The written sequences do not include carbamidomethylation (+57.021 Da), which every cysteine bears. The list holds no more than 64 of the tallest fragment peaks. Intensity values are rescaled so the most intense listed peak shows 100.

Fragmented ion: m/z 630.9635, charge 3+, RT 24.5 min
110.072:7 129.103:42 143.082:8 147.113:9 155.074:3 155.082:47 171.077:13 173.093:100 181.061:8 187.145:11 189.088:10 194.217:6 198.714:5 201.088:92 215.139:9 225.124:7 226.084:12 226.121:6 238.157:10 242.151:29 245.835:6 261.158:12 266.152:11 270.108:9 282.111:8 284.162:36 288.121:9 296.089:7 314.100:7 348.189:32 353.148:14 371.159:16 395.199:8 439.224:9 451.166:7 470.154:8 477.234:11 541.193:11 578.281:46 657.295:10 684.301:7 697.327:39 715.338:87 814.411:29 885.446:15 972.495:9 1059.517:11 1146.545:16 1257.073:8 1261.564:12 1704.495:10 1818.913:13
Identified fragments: 147.113 [y1 +K] | 261.158 [y2 +N] | 348.189 [y3 +S] | 477.234 [y4 +E] | 578.281 [y5 +T] | 715.338 [y6 +H] | 814.411 [y7 +V] | 885.446 [y8 +A] | 1059.517 [y10 +SS] | 1146.545 [y11 +S] | 1261.564 [y12 +N[Deamidated]] | 201.088 [b2 +AE] | 288.121 [b3 +S] | 129.103 [y1-H2O] | 697.327 [y6-H2O] | 270.108 [b3-H2O] | 371.159 [b4-H2O] | 173.093 [a2] | 171.077 [int ST-H2O] | 187.145 [int TL-CO] | 189.088 [int ST] | 215.139 [int TL] | 242.151 [int LQ] | 110.072 [imm(H)]
Suggested sequence: AESTLQN[Deamidated]SSSAVHTESNK 0.90 / AESTLQ[Deamidated]NSSSAVHTESNK 0.05
The doubt is over which residue is modified.
Mods: deamidation on N7
Molecular formula: C75H123N23O34
Theoretical neutral mass: 1889.8603 Da
Error: +4.4 ppm
Explained intensity: 69%
Protein match: WD repeat-containing protein 76 (WDR76, Q9H967)
Protein positions: 105-122
Order not fixed by the main ion series: A1-E2, T4-Q6

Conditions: The origin of the sample is Homo sapiens. Cleavage enzyme: trypsin. The data were collected using HCD fragmentation.